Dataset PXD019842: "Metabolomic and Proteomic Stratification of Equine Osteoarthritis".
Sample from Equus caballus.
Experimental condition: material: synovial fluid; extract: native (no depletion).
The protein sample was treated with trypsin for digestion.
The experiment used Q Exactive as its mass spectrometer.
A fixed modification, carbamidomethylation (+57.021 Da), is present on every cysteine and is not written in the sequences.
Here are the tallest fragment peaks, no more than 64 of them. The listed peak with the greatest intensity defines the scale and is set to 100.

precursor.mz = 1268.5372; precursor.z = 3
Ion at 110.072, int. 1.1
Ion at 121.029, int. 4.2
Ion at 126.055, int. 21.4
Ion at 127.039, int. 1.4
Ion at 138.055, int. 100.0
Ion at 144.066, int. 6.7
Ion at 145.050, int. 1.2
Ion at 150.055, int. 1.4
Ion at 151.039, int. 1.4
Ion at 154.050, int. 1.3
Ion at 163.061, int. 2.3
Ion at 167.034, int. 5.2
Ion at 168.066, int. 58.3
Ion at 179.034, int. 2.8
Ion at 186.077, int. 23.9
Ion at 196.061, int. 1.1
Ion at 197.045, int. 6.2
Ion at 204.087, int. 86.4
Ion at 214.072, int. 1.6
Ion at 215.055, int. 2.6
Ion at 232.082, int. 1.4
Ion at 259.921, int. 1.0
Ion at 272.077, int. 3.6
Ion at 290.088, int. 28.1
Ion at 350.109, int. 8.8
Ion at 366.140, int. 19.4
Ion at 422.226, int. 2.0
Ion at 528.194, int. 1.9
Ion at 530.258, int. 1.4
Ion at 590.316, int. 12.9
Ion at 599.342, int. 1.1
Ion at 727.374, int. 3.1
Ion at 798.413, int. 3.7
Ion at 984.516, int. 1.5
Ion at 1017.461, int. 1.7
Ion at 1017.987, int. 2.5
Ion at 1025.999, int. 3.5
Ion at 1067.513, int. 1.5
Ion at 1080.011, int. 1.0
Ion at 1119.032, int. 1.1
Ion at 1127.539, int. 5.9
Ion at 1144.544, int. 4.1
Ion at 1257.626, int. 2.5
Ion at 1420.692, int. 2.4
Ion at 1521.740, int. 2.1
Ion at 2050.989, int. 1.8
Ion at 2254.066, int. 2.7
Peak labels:
422.23 → y4
590.32 → y6 +PA
727.37 → y7 +H
798.41 → y8 +A
984.52 → y10 +SV
1144.54 → y11 +C
1257.63 → y12 +I
1420.69 → y13 +Y
1521.74 → y14 +T
530.26 → b5
138.06 → HexNAc fragment oxonium
144.07 → HexNAc fragment oxonium
168.07 → HexNAc-2H2O oxonium
186.08 → HexNAc-H2O oxonium
204.09 → HexNAc oxonium
366.14 → HexHexNAc oxonium
528.19 → Hex2HexNAc oxonium
1026.00 → Y0^2
1127.54 → Y1^2
2050.99 → Y0
2254.07 → Y1
110.07 → immonium H
Call: SSLNQTYICSVAHPASSTK plus an N-glycan near 1752 Da; its composition is open, taking the precursor as the M+1 isotope peak
Certainty: 90%
Neutral mass: 3802.590 Da